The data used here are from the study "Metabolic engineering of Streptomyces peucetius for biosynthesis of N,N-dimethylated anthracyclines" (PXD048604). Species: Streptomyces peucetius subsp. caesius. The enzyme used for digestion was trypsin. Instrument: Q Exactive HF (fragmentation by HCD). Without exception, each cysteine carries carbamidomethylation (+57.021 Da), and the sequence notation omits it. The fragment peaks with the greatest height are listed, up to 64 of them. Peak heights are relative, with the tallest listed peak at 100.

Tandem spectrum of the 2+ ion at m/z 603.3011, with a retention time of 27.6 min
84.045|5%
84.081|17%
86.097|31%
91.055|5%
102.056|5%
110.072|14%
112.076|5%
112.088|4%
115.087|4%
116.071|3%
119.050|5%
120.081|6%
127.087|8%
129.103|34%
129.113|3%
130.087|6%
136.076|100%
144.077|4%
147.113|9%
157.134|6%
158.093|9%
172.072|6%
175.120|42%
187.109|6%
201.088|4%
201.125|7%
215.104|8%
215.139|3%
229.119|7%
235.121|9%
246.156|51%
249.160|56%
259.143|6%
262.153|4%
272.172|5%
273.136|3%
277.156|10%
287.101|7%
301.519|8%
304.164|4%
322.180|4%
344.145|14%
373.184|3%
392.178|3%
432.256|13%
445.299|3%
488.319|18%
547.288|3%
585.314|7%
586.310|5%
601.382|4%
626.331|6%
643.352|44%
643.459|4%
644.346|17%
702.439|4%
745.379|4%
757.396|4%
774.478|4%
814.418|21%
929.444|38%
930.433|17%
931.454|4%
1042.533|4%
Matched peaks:
y1: 175.120
y4: 432.256
y6: 643.352
y6^2: 322.180
y7: 757.396
y8: 814.418
y9: 929.444
y10: 1042.533
b2: 277.156
b3: 392.178
y1-NH3: 158.093
y6-NH3: 626.331
b2-H2O: 259.143
a2: 249.160
int. GN-CO: 144.077
int. GN: 172.072
int. SL: 201.125
int. LD: 229.119
int. DGN: 287.101
Imm-L/I: 86.097
Imm-R-NH3: 112.088
Imm-R: 129.113
Imm-Y: 136.076
Peptide candidates:
1) YLDGNPNGSLR, 0.99
Molecular formula: C51H80N16O18
Monoisotopic mass: 1204.5836 Da
Precursor neutral mass: 1204.588 Da
Residues the ladder does not order: P6-N7, G8-L10